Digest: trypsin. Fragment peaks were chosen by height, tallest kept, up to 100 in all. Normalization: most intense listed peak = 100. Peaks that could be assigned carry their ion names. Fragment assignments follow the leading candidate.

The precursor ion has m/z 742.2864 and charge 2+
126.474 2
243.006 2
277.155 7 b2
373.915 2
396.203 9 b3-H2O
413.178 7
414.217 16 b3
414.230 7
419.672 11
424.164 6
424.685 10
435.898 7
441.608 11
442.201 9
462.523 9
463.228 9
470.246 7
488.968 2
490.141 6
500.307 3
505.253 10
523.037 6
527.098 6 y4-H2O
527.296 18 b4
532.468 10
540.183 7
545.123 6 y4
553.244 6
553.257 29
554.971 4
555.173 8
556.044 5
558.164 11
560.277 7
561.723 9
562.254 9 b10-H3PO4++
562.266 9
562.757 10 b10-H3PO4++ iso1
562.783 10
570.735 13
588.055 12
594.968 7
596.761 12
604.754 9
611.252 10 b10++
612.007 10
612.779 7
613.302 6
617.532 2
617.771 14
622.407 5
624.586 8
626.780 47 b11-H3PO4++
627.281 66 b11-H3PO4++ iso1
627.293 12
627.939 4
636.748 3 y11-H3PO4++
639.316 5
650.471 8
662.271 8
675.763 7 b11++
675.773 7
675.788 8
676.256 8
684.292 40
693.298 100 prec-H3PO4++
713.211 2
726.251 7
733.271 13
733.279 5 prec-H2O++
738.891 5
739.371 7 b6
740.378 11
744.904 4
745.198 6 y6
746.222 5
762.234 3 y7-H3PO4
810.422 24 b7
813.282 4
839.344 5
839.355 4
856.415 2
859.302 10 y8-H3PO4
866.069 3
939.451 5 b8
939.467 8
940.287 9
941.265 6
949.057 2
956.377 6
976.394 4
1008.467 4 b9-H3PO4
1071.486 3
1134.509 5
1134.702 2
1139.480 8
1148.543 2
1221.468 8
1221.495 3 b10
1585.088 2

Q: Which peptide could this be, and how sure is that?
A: IYHLPDAES[Phospho]DED
Certainty: 99%

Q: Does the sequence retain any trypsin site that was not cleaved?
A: None were missed.

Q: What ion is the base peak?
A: It is prec-H3PO4++ at m/z 693.298: the whole peptide after loss of phosphoric acid.